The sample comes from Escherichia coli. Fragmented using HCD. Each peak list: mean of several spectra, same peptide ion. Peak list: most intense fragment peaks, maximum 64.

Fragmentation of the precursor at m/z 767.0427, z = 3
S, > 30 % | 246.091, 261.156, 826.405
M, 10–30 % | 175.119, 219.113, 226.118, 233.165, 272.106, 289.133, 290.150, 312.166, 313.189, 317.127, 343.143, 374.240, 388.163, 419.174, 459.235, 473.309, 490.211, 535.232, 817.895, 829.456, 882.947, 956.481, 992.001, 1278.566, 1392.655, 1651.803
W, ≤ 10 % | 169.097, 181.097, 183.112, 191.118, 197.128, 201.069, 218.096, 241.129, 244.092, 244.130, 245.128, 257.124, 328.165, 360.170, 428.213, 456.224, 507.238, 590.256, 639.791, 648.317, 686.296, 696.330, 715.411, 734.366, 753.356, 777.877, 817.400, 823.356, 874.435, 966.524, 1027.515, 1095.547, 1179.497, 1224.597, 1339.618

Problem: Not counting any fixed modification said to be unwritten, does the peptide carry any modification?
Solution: Nope.

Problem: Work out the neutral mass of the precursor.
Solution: 2298.106 Da; that is (m/z − 1.00728) times 3.

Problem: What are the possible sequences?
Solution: GGMAAFIPSKDEEHNNQVLNK (confidence 99%)

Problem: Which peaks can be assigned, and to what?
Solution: 191.118 [internal-AF-28]; 218.096 [a(3)]; 219.113 [internal-AF]; 244.130 [y(2)-17]; 246.091 [b(3)]; 261.156 [y(2)]; 289.133 [a(4)]; 290.150 [internal-AAF]; 313.189 [internal-PSK]; 317.127 [b(4)]; 360.170 [a(5)]; 374.240 [y(3)]; 388.163 [b(5)]; 428.213 [internal-PSKD]; 456.224 [internal-NNQV]; 473.309 [y(4)]; 507.238 [a(6)]; 535.232 [b(6)]; 648.317 [b(7)]; 686.296 [internal-PSKDEE]; 715.411 [y(6)]; 734.366 [y(12)^2]; 777.877 [y(13)^2]; 817.400 [y(14)-18^2]; 817.895 [y(14)-17^2]; 826.405 [y(14)^2]; 829.456 [y(7)]; 874.435 [y(15)-17^2]; 882.947 [y(15)^2]; 956.481 [y(16)^2]; 992.001 [y(17)^2]; 1027.515 [y(18)^2]; 1095.547 [y(9)]; 1224.597 [y(10)]; 1339.618 [y(11)]; 1651.803 [y(14)]

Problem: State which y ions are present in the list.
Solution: y2, y3, y4, y6, y7, y9, y10, y11, y12, y13, y14, y15, y16, y17 and y18.

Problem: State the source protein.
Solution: Malate synthase A (aceB, P08997), residues 328 to 348.